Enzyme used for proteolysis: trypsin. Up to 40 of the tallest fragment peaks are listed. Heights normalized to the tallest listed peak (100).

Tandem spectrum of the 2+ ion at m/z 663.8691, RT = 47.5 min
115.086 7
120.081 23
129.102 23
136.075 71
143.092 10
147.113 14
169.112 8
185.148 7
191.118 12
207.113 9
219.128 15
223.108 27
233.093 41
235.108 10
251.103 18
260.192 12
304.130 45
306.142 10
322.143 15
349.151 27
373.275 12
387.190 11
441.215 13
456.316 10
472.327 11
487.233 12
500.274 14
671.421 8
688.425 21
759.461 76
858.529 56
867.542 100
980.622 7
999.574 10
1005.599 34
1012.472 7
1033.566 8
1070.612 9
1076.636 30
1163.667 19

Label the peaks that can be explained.
y1 at 147.113 | y6 at 688.425 | y7 at 759.461 | y8 at 858.529 | y9 at 1005.599 | y10 at 1076.636 | y11 at 1163.667 | b2 at 251.103 | b3 at 322.143 | y1-H2O at 129.102 | b2-H2O at 233.093 | b3-H2O at 304.130 | a2 at 223.108 | int VASE at 387.190 | imm. F at 120.081 | imm. Y at 136.075

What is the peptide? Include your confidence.
YSAFVASEVLIK
Certainty: secure, 99%

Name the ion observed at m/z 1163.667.
The ion at m/z 1163.667 is y11, corresponding to the last 11 residues (SAFVASEVLIK), charge 1+.